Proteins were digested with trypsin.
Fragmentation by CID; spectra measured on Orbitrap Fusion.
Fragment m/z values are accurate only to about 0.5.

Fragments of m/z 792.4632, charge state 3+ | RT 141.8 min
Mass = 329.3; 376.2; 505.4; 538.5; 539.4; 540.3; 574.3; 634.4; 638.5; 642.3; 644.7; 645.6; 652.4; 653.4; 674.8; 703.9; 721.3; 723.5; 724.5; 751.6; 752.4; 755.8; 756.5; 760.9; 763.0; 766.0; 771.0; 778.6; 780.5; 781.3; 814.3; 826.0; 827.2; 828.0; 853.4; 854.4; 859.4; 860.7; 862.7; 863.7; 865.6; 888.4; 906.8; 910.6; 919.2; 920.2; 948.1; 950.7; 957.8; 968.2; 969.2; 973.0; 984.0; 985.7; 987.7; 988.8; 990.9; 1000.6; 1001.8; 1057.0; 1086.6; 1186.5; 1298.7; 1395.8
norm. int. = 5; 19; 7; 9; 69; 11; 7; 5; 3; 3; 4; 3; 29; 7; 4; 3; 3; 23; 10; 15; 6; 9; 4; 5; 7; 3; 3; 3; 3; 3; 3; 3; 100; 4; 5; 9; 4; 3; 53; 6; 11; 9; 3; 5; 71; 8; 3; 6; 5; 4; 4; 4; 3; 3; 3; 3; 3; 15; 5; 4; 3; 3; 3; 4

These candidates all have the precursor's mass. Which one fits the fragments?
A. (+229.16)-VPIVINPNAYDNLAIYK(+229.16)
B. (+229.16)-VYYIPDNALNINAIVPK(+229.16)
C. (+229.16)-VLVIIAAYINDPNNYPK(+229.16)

It is A, (+229.16)-VPIVINPNAYDNLAIYK(+229.16). The counts of b and y ions that match are 11 for A, 8 for B and 4 for C.

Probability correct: 99%
Fragment annotation:
376.2	y1
652.4	y3
723.5	y4
755.8	y11++
329.3	b1
638.5	b4
751.6	b5
865.6	b6
827.2	b13++
862.7	b14++
1000.6	b16++
634.4	y3-H2O
1395.8	y10-H2O
539.4	y2 or b3
919.2	y14++ or b15++
653.4	y3 M+1
724.5	y4 M+1
752.4	b5 M+1